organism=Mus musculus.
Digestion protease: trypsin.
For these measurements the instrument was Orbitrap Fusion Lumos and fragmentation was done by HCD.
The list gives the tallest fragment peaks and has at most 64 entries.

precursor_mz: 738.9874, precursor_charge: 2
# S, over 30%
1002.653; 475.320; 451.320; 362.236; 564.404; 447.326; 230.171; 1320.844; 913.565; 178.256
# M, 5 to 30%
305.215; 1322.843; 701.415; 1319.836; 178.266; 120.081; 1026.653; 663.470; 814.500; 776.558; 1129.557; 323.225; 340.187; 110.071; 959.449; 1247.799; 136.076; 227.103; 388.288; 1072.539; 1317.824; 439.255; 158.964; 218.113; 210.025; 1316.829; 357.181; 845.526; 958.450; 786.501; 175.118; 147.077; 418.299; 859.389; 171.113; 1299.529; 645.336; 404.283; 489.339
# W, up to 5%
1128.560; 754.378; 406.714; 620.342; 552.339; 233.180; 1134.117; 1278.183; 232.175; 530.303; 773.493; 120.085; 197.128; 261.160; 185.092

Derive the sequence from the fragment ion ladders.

Converting the precursor at m/z 738.9874 (2+) to neutral mass gives 1475.960 Da.

y ladder from the C-terminus, baseline water + proton = 19.018:
y1 451.320: +432.302 = K(+304.21)
y2 564.404: +113.084 = L/I
y3 663.470: +99.066 = V
y4 776.558: +113.088 = L/I
y6 1002.653: +226.095 = tentatively E + P, order unknown
Step from the last y ion to MH+: 474.31 = tentatively A + V, or G + L/I, after taking off the terminal +304.21, order unknown

Beginning at a proton (1.007), read the b ions from the N-terminus:
b1 362.236: +361.229 = G with the terminal +304.21
b2 475.320: +113.084 = L/I
b4 701.415: +226.095 = tentatively E + P, order unknown
b5 814.500: +113.085 = L/I
b6 913.565: +99.065 = V
b7 1026.653: +113.088 = L/I
Last b ion to whole peptide (MH+, less water): 432.30 = K(+304.21)

Partial sequence: [+304.2071]-GL[226.095]LVLK[+304.2071]. Any L could be I.

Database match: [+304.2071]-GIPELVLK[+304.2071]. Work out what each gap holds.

226.095 Da is PE, whose residues add up to 226.095.
Calculated mass 1475.957 Da; observed 1475.960 Da.

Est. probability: 0.99
Fragment ions:
ion	m/z
PE internal	227.103
whole tag	305.215
IPE internal	340.187
b1	362.236
PELV internal	439.255
a2	447.326
y1	451.320
b2	475.320
PELVL internal	552.339
y2	564.404
y3	663.470
b4	701.415
y4	776.558
a5	786.501
b5	814.500
b6	913.565
y6	1002.653
b7	1026.653